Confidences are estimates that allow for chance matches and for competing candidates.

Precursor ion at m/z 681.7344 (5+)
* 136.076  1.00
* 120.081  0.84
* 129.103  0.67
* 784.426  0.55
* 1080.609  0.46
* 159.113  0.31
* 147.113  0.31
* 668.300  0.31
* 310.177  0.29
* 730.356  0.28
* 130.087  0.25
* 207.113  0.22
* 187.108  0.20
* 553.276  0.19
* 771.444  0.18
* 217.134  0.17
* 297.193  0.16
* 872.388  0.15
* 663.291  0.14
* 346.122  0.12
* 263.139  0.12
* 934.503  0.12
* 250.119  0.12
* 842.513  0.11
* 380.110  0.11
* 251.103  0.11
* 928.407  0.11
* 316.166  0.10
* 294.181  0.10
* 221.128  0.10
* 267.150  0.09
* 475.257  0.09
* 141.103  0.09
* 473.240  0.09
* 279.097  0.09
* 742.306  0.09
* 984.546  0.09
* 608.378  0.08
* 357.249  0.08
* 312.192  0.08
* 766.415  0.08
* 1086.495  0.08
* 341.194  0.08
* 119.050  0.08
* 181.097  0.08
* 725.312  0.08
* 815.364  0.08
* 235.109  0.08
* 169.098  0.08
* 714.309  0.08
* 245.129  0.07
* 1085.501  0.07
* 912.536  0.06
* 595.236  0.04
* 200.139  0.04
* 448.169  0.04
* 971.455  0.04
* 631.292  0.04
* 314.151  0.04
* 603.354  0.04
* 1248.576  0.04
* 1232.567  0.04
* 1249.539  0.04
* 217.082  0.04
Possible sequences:
1. C[Carbamidomethyl]REVKC[Carbamidomethyl]PFPSRPDN[Deamidated]GFVNYPAKPTLYYK (75%)
2. C[Carbamidomethyl]REVKC[Carbamidomethyl]PFPSRPDNGFVN[Deamidated]YPAKPTLYYK (10%)
The site of the modification is ambiguous.
Species: Homo sapiens
Neutral mass: 3403.636 Da
Fragment ions for the leading candidate: immonium F = 120.081; y1-H2O = 129.103; y1-NH3 = 130.087; immonium Y = 136.076; y1 = 147.113; int. PTL-H2O = 294.181; int. PAK = 297.193; y2 = 310.177; int. PTL = 312.192; int. PSR = 341.194; y3 = 473.240; int. PTLY = 475.257; int. PSRPD = 553.276; int. PAKPTL = 608.378; b10(2+) = 631.292; int. PSRPDN[Deamidated] = 668.300; y6-H2O = 766.415; y6 = 784.426; b6-H2O = 815.364; y9 = 1080.609

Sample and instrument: This one is from Homo sapiens. Precursors were fragmented using HCD.